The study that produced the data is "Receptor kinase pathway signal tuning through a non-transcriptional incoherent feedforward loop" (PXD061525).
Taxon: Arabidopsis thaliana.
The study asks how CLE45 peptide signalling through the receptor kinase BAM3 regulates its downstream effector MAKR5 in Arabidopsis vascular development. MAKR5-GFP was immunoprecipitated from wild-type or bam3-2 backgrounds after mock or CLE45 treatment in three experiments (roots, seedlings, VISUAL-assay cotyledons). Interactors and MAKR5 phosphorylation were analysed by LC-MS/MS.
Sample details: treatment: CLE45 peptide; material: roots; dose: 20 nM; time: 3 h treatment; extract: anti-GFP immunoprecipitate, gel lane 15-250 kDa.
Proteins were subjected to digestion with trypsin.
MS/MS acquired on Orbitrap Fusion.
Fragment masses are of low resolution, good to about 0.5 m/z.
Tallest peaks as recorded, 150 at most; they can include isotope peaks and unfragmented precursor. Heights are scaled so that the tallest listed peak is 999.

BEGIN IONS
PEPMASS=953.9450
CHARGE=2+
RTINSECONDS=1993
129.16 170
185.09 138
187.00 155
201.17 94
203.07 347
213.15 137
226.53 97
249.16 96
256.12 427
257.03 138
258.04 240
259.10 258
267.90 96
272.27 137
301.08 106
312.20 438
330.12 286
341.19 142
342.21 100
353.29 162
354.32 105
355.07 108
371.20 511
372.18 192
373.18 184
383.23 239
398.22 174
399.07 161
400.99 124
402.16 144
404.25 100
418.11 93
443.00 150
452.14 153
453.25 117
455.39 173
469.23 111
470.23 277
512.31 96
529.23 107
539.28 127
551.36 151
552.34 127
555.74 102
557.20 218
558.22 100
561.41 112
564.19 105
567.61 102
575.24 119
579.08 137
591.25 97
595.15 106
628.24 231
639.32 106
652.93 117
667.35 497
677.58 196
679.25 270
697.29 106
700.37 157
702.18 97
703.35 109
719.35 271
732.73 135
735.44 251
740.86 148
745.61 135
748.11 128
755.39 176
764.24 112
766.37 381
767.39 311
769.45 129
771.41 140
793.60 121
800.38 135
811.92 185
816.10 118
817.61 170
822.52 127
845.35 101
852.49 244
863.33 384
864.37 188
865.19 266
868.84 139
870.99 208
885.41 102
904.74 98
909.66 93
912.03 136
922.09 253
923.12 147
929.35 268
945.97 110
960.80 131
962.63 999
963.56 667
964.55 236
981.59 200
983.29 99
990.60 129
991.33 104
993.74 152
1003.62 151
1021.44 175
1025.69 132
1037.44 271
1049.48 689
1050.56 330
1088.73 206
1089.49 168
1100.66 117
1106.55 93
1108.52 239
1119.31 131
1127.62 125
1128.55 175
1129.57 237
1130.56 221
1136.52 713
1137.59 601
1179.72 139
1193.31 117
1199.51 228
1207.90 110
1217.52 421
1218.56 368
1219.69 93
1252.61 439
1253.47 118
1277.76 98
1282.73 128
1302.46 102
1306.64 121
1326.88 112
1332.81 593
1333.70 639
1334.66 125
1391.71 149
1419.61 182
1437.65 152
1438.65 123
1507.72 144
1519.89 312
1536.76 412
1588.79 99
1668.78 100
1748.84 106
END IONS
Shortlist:
1) EEAASSPVSGAADHQVPASP	99%
PTMs: none
Chemical formula: C79H123N23O32
Theoretical neutral mass: 1905.8704 Da
Intensity explained: 25%
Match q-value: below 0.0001
Measured neutral mass: 1905.875 Da
Order taken from the database: A4-S6, P7-V8, G10-D13, H14-Q15, P17-A18, S19-P20
Fragment ions: y(2)-H2O (185.09), y(2) (203.07), y(3)-H2O (256.12), b(2) (259.10), b(3)-H2O (312.20), b(3) (330.12), y(4) (371.20), b(4)-H2O (383.23), y(5) (470.23), b(6)-H2O (557.20), b(6)-H2O isotope (558.22), b(6) (575.24), y(7) (735.44), b(8) (771.41), y(11) (1049.48), y(11) isotope (1050.56), y(12) (1136.52), y(12) isotope (1137.59), y(14) (1332.81), y(15) or b(15)-H2O (1419.61), b(15) (1437.65), b(15) isotope (1438.65), b(16) (1536.76)